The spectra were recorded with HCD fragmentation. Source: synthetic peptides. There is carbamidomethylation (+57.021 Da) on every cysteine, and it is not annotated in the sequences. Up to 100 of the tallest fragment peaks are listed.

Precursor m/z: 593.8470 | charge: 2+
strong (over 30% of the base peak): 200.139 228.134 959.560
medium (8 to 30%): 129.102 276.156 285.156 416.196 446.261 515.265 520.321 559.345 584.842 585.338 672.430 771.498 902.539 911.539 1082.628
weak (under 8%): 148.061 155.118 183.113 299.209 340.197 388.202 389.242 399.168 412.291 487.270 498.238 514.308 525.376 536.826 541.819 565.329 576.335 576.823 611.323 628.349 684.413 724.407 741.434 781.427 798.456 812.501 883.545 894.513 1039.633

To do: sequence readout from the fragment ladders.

In neutral form, the 2+ precursor at m/z 593.8470 has a mass of 1185.679 Da.

y ions in order from the C-terminus, measured from water plus a proton (19.018):
y1 148.061: +129.043 = E
y2 276.156: +128.095 = K
y3 389.242: +113.086 = L/I
y4 446.261: +57.019 = G
y5 559.345: +113.084 = L/I
y6 672.430: +113.085 = L/I
y7 771.498: +99.068 = V
y8 902.539: +131.041 = M
y9 959.560: +57.021 = G
Step from the last y ion to MH+: 227.13 = a gap (could be A + R, or L/I + N, or Q + V, in either order)

We read the b series from the N-terminus, starting from a proton (1.007):
b2 228.134: +227.127 = a gap (could be A + R, or L/I + N, or Q + V, in either order)
b3 285.156: +57.022 = G
b4 416.196: +131.040 = M
b5 515.265: +99.069 = V
b6 628.349: +113.084 = L/I
b7 741.434: +113.085 = L/I
b8 798.456: +57.022 = G
b9 911.539: +113.083 = L/I
b10 1039.633: +128.094 = K
Remaining mass between the last b ion and MH+ - H2O: 129.04 = E

What the steps support is {227.127}GMVLLGLKE; they leave the rest open. I and L are not distinguished.

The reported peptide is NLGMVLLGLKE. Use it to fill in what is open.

Gap 227.127 -> NL (227.127)
Calculated mass 1185.679 Da; observed 1185.679 Da.

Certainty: 99%
What each peak is: 148.06 y1 +E, 276.16 y2 +K, 389.24 y3 +L, 446.26 y4 +G, 559.35 y5 +L, 672.43 y6 +L, 771.50 y7 +V, 902.54 y8 +M, 959.56 y9 +G, 536.83 y10++ +L, 228.13 b2 +NL, 285.16 b3 +G, 416.20 b4 +M, 515.27 b5 +V, 628.35 b6 +L, 741.43 b7 +L, 798.46 b8 +G, 911.54 b9 +L, 1039.63 b10 +K, 520.32 b10++, 399.17 b4-NH3, 498.24 b5-NH3, 611.32 b6-NH3, 724.41 b7-NH3, 781.43 b8-NH3, 894.51 b9-NH3, 200.14 a2, 388.20 a4, 487.27 a5, 883.55 a9, 584.84 p-H2O++, 585.34 p-NH3++, 299.21 internal-GLK, 412.29 internal-LGLK